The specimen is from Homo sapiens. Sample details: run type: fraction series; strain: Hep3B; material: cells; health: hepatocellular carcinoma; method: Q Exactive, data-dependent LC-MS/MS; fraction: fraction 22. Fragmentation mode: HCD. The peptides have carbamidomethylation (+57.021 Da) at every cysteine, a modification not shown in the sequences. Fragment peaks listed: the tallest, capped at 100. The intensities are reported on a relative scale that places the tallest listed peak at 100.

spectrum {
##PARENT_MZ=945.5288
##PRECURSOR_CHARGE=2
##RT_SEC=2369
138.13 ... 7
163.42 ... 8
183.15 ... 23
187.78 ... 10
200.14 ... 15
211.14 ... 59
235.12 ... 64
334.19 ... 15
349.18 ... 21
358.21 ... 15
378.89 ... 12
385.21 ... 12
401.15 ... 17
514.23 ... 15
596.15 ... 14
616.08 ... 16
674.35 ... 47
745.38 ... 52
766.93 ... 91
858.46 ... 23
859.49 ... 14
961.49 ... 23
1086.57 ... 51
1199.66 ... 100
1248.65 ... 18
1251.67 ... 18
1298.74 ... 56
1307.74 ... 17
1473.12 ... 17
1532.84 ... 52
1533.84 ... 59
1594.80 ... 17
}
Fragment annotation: y3+ +SSR (349.18), y6+ +PLD (674.35), y7+ +A (745.38), y8+ +L (858.46), y10+ +DL (1086.57), y11+ +L (1199.66), y12+ +V (1298.74), y14+ +PH (1532.84), y14++ (766.93), b2+ +PL (211.14), b3+ +F (358.21), a2+ (183.15), int PH (235.12), int PHV (334.19), y14+ iso1 (1533.84)
Plausible peptides:
* PLFPHVLDLLAPLDSSR, 99%
Precursor error: +1.0 ppm
Matched intensity: 75%
From protein: Zinc finger CCCH domain-containing protein 7B (ZC3H7B, Q9UGR2)
Position in protein: 228-244
Species: Homo sapiens
Order not fixed by the main ion series: P1-L2, P4-H5, D8-L9, P12-D14, S15-R17